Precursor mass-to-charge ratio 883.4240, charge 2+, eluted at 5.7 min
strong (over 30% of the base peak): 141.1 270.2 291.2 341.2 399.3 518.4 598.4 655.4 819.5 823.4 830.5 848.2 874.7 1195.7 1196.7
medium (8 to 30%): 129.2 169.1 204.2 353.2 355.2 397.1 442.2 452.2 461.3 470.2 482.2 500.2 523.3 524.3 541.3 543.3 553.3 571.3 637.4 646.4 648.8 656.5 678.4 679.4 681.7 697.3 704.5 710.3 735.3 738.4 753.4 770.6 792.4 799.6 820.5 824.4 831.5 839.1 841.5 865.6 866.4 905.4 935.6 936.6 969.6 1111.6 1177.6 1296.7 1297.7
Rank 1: APGDETPEKADHGGISGK
Confidence: 99%
Close rivals: none in contention
Modifications: none
Theoretical neutral mass: 1764.8279 Da
Precursor error: +3.2 ppm
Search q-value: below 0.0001
From protein: Uncharacterized tRNA/rRNA methyltransferase YfiF (yfiF, P0AGJ6)
Precursor neutral mass: 1764.833 Da
Ions assigned:
y1-H2O 129.2
a2 141.1
b2 169.1
y2 204.2
y3 291.2
b4 341.2
a5 442.2
b5-H2O 452.2
y5 461.3
b5 470.2
y6 518.4
a6 543.3
b6-H2O 553.3
b6 571.3
y12^2 598.4
y7-H2O 637.4
y13^2 648.8
y7 655.4
y7+i 656.5
b15^2 738.4
y8-NH3 753.4
y8 770.6
y16^2 799.6
y9 841.5
y17^2 848.2
parent-H2O^2 874.7
y10 969.6
b11 1111.6
y12-H2O 1177.6
y12 1195.7
y12+i 1196.7
y13 1296.7
y13+i 1297.7

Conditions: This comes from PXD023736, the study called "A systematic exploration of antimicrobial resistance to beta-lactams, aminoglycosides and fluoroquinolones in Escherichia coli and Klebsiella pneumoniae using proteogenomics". Sample origin: Escherichia coli. Sample conditions: material: cell pellet; medium: Mueller-Hinton II broth; time: overnight culture. Digestion enzyme: trypsin. The instrument in this experiment was Orbitrap Fusion Lumos; ions were fragmented by HCD. Low-resolution MS/MS; allow 0.5 m/z on fragment masses.